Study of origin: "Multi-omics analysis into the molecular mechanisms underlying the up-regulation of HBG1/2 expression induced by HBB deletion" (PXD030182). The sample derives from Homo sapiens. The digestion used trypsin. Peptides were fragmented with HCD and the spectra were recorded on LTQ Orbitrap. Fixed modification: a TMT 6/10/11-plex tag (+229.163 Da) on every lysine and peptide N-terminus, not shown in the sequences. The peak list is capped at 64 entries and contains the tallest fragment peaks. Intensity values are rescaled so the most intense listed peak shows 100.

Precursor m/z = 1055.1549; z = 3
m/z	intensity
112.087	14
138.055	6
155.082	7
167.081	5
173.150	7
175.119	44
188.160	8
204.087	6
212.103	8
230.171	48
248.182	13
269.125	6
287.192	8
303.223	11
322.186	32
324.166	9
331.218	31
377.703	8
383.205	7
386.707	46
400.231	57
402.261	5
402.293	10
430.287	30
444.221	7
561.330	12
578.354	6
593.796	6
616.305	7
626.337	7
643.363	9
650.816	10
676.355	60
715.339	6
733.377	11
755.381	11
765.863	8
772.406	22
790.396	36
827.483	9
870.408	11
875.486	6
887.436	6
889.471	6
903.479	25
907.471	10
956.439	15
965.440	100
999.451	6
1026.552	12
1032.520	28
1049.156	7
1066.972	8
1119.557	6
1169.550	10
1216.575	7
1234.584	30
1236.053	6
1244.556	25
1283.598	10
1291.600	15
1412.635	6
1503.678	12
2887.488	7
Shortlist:
  TVMDGGLESDGPNMTENGLEDESRPQR: confident, 99%
Intensity explained: 86%; Bond coverage: 20 of 26; Protein: RNA-binding protein FXR2 (FXR2, P51116); Protein's organism: Homo sapiens; Order taken from the database: P12-M14, G18-E20, S23-R24, P25-Q26
Peak annotations: 112.087 [Imm-R-NH3], 155.082 [internal GP], 175.119 [y1], 212.103 [internal PN], 230.171 [cleaved tag], 269.125 [internal GPN], 303.223 [a1], 322.186 [y5++], 331.218 [b1], 377.703 [y6-H2O++], 383.205 [y3-NH3], 386.707 [y6++], 400.231 [y3], 402.293 [a2], 430.287 [b2], 444.221 [y7++], 561.330 [b3], 593.796 [y10++], 626.337 [y5-NH3], 643.363 [y5], 650.816 [y11++], 676.355 [b4], 715.339 [y12++], 733.377 [b5], 755.381 [y6-NH3], 765.863 [y13++], 772.406 [y6], 790.396 [b6], 870.408 [y7-NH3], 875.486 [a7], 887.436 [y7], 903.479 [b7], 956.439 [y17-H2O++], 965.440 [y17++], 999.451 [y8-NH3], 1032.520 [b8], 1049.156 [prec-H2O+++], 1119.557 [b9], 1169.550 [y10-NH3], 1216.575 [b10-H2O], 1234.584 [b10], 1236.053 [y23-NH3++], 1244.556 [y23++], 1283.598 [y11-NH3], 1291.600 [b11], 1412.635 [y12-NH3]